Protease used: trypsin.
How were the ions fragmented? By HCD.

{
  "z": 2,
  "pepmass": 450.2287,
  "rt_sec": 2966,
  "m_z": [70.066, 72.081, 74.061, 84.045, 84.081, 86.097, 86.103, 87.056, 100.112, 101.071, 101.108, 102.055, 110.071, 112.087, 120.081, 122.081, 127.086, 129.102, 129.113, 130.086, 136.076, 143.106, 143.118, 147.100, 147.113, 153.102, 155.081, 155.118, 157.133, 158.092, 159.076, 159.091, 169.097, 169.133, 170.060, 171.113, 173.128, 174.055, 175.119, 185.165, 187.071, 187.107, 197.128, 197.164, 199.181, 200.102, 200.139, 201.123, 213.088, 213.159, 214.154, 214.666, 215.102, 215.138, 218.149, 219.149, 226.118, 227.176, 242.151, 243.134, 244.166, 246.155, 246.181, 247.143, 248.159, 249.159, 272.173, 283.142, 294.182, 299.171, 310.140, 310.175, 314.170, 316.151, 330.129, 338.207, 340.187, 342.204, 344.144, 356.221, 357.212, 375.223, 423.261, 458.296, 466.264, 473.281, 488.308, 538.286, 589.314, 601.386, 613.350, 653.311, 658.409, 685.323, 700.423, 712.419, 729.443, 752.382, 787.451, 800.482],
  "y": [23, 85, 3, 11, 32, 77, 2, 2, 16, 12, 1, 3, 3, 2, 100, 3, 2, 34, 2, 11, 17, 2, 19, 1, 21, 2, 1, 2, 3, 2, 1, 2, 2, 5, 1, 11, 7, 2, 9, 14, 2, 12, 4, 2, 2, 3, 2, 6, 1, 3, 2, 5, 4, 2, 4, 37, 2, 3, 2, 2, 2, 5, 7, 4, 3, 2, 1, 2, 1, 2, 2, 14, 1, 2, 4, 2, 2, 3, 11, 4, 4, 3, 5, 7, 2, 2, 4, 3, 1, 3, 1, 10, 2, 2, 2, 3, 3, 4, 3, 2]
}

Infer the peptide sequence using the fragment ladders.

The precursor ion (m/z 450.2287, charge 2+) has a neutral mass of 898.443 Da.

Beginning at water plus a proton (19.018), read the y ions from the C-terminus:
y1 147.113: +128.095 = K
y2 310.175: +163.062 = Y
y3 423.261: +113.086 = L/I
y4 538.286: +115.025 = D
y5 653.311: +115.025 = D
y6 752.382: +99.071 = V
From: last y ion; to: whole peptide (MH+); difference: 147.07 = F

Calculated mass 898.444 Da; matched peptide FVDDLYK. Telling L from I takes more than these masses.

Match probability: 0.99
Ions assigned:
- imm. F, 120.081
- imm. V, 72.081
- imm. L/I, 86.097
- a2, 219.149
- y1-H2O, 129.102
- imm. K-NH3, 84.081
- y1, 147.113
- imm. Y, 136.076
- y2, 310.175
- VD-CO internal, 187.107
- y1-NH3, 130.086
- DDL internal, 344.144
- y5, 653.311
- y3, 423.261
- y6, 752.382
- VDD internal, 330.129
- b2, 247.143
- VD internal, 215.102
- y4, 538.286
- imm. K, 101.108